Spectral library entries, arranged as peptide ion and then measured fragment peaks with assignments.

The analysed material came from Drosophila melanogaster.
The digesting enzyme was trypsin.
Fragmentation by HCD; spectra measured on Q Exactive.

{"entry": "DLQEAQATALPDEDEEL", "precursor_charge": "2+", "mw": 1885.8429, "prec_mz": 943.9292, "mz_array": [101.071, 102.055, 120.081, 132.102, 185.092, 197.128, 200.102, 201.123, 213.086, 217.081, 229.117, 240.096, 241.081, 242.149, 243.133, 245.076, 258.108, 259.090, 260.160, 282.144, 311.134, 329.145, 342.128, 343.170, 354.171, 356.108, 357.175, 360.102, 374.118, 383.194, 426.219, 439.143, 457.155, 485.245, 486.214, 498.218, 515.246, 557.255, 568.187, 586.197, 626.276, 660.318, 685.313, 687.242, 697.230, 715.239, 739.356, 740.348, 754.419, 756.347, 757.370, 782.417, 828.323, 839.388, 846.334, 869.444, 904.437, 910.424, 928.436, 954.535, 959.418, 982.533, 1101.603, 1129.597], "intensity_array": [13, 7, 7, 9, 6, 10, 7, 13, 22, 7, 9, 5, 8, 16, 33, 14, 16, 6, 6, 8, 7, 15, 28, 11, 6, 6, 12, 6, 10, 5, 5, 9, 51, 11, 12, 13, 6, 15, 8, 30, 16, 10, 6, 6, 7, 31, 8, 9, 7, 11, 100, 7, 13, 6, 45, 8, 7, 15, 6, 16, 11, 16, 42, 55], "annotation": ["immonium Q", "immonium E", "", "y1", "", "", "", "a2", "", "", "b2", "", "", "", "y2-18", "", "", "", "", "", "int(QEA-18)", "int(QEA)", "int(PDE)", "", "", "int(EDE-18)", "b3", "int(DED)", "int(EDE)", "", "", "", "int(PDED)", "", "b4", "", "", "b5", "", "int(PDEDE)", "", "", "b6", "", "", "int(PDEDEE)", "", "", "", "b7", "", "", "y7-18", "b8-18", "y7", "", "", "b9-18", "b9", "", "y8", "", "", ""]}
Confidence in the match: near certain, 99%

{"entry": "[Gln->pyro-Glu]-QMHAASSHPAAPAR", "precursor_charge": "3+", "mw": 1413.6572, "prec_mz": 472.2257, "mz_array": [101.071, 102.055, 110.071, 115.087, 120.081, 129.102, 130.086, 136.076, 141.102, 143.081, 147.113, 167.081, 169.097, 173.092, 173.128, 175.119, 183.112, 185.092, 187.144, 212.102, 215.139, 218.149, 233.131, 240.134, 268.129, 286.139, 289.186, 291.671, 299.207, 326.180, 331.203, 343.207, 343.237, 352.144, 380.138, 385.688, 393.297, 393.711, 394.203, 403.172, 414.245, 423.179, 451.175, 458.297, 485.282, 505.261, 509.309, 518.269, 522.211, 575.315, 576.300, 582.335, 591.234, 609.242, 610.357, 628.366, 660.252, 673.315, 678.263, 690.342, 701.393, 758.410, 787.396, 830.427], "intensity_array": [6, 6, 100, 10, 8, 32, 12, 7, 16, 6, 20, 17, 19, 6, 6, 22, 6, 7, 6, 14, 13, 7, 5, 7, 11, 9, 12, 31, 6, 10, 6, 11, 8, 11, 28, 7, 13, 7, 20, 9, 26, 6, 25, 8, 42, 8, 16, 7, 24, 10, 13, 73, 10, 6, 10, 6, 10, 7, 9, 20, 6, 7, 17, 9], "annotation": ["immonium Q", "", "immonium H", "int(AA-28)", "", "", "", "", "int(PA-28)", "int(AA)", "", "", "int(PA)", "", "", "y1", "", "", "", "", "", "", "", "int(PAA)", "", "", "", "y6^2+", "", "y3-17", "", "y3", "", "a3", "b3", "", "", "", "", "", "y4", "a4", "b4", "", "y5", "", "", "y11^2+", "b5", "", "", "y6", "b6-18", "b6", "", "", "", "", "b7-18", "", "", "", "", ""]}
Confidence in the match: near certain, 99%

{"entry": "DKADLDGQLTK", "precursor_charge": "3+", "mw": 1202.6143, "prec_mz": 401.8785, "mz_array": [101.071, 129.102, 129.139, 130.087, 141.139, 143.118, 147.113, 158.092, 159.092, 170.060, 171.113, 175.119, 183.149, 186.087, 187.144, 201.124, 215.139, 226.119, 228.134, 229.117, 230.150, 244.128, 245.123, 248.161, 257.174, 258.146, 262.151, 270.217, 297.156, 301.114, 306.690, 315.167, 323.909, 339.239, 342.141, 343.164, 357.250, 359.166, 361.245, 370.705, 376.194, 377.177, 390.753, 414.271, 416.287, 418.232, 426.271, 430.194, 444.282, 472.281, 489.278, 490.268, 543.277, 546.325, 584.377, 590.326, 612.372, 626.314, 631.397, 643.351, 644.345, 661.359, 695.409, 713.423], "intensity_array": [8, 51, 15, 20, 7, 10, 33, 7, 6, 13, 8, 24, 6, 13, 21, 13, 9, 12, 5, 6, 7, 8, 7, 29, 15, 6, 55, 6, 9, 7, 11, 10, 9, 7, 5, 7, 7, 11, 16, 7, 48, 23, 15, 5, 21, 7, 38, 44, 100, 8, 25, 12, 11, 20, 14, 35, 41, 9, 6, 18, 9, 17, 14, 7], "annotation": ["immonium Q", "y1-18", "", "y1-17", "", "", "y1", "", "", "", "", "", "", "", "", "", "", "b2-18", "", "", "y2-18", "b2", "", "y2", "", "", "", "", "b3-18", "int(DGQ)", "", "b3", "", "", "", "", "", "", "y3", "", "", "", "", "", "", "", "", "b4", "", "y4-17", "", "", "b5", "y5", "", "", "", "", "", "", "", "", "", ""]}
Confidence in the match: near certain, 99%

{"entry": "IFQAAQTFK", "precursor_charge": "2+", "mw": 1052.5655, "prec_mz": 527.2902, "mz_array": [101.071, 102.055, 104.053, 110.071, 120.081, 129.102, 130.086, 133.061, 136.075, 143.081, 147.112, 155.081, 165.101, 166.061, 173.091, 173.128, 175.119, 178.133, 183.112, 193.097, 197.128, 199.107, 200.102, 201.123, 209.091, 217.136, 223.155, 225.098, 226.118, 228.133, 229.117, 233.164, 234.123, 244.128, 244.165, 251.150, 261.155, 271.139, 276.133, 294.181, 316.149, 338.180, 374.239, 388.207, 395.228, 401.238, 429.233, 453.206, 461.259, 470.264, 487.324, 548.281, 552.308, 566.292, 594.324, 651.382, 661.369, 665.360, 679.376, 775.405, 776.393, 793.415, 802.466, 940.487], "intensity_array": [32, 10, 10, 78, 100, 92, 26, 10, 41, 7, 50, 7, 10, 36, 9, 19, 17, 13, 9, 9, 12, 8, 11, 13, 9, 9, 26, 11, 26, 7, 6, 51, 31, 17, 15, 81, 52, 8, 13, 12, 29, 11, 11, 12, 17, 7, 18, 10, 11, 22, 8, 7, 8, 18, 15, 6, 11, 35, 19, 8, 26, 22, 26, 12], "annotation": ["immonium Q", "", "", "", "immonium F", "y1-18", "y1-17", "", "", "", "y1", "", "", "", "", "", "", "", "", "", "", "", "", "", "", "", "", "", "", "", "", "a2", "", "", "", "", "", "int(QAA)", "", "y2", "", "", "", "y7-18^2+", "y3", "", "", "", "", "", "", "", "", "", "y5", "", "", "y6", "", "y7-18", "y7-17", "y7", "", "y8"]}
Confidence in the match: near certain, 99%

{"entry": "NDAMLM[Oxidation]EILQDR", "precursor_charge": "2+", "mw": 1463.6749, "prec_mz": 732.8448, "mz_array": [104.053, 120.081, 127.050, 129.102, 130.066, 136.076, 144.077, 147.113, 159.113, 172.072, 175.089, 175.119, 183.149, 184.072, 185.056, 187.108, 201.123, 202.082, 211.144, 213.051, 213.087, 216.099, 227.102, 230.077, 235.108, 242.078, 244.165, 249.160, 269.089, 273.120, 277.085, 277.155, 283.104, 284.088, 284.124, 286.115, 290.146, 301.114, 331.127, 338.146, 343.233, 370.175, 382.177, 390.170, 418.206, 432.155, 454.766, 457.267, 531.289, 613.330, 644.373, 741.426, 755.402, 773.416, 854.512, 856.452, 920.450, 967.611, 969.537, 1009.571, 1033.537, 1100.579, 1164.568, 1171.612], "intensity_array": [11, 17, 5, 25, 5, 21, 5, 6, 21, 11, 5, 30, 5, 6, 6, 8, 7, 12, 8, 6, 5, 5, 8, 74, 17, 5, 9, 4, 5, 12, 6, 5, 9, 13, 5, 5, 9, 100, 5, 7, 6, 5, 12, 7, 20, 11, 8, 6, 33, 38, 21, 9, 5, 32, 6, 36, 25, 5, 43, 6, 19, 21, 10, 9], "annotation": ["immonium M", "", "", "", "", "", "", "", "", "", "", "y1", "", "", "", "", "", "a2", "", "b2-17", "", "", "", "b2", "", "", "", "", "", "a3", "int(M[Oxidation]E)", "", "b3-18", "b3-17", "", "", "y2", "b3", "", "", "", "", "", "int(LM[Oxidation]E)", "y3", "b4", "", "", "y4", "", "y5", "", "y6-18", "y6", "", "y7-64", "y7", "", "y8-64", "", "y8", "y9-64", "y9", "y10-64"]}
Confidence in the match: near certain, 99%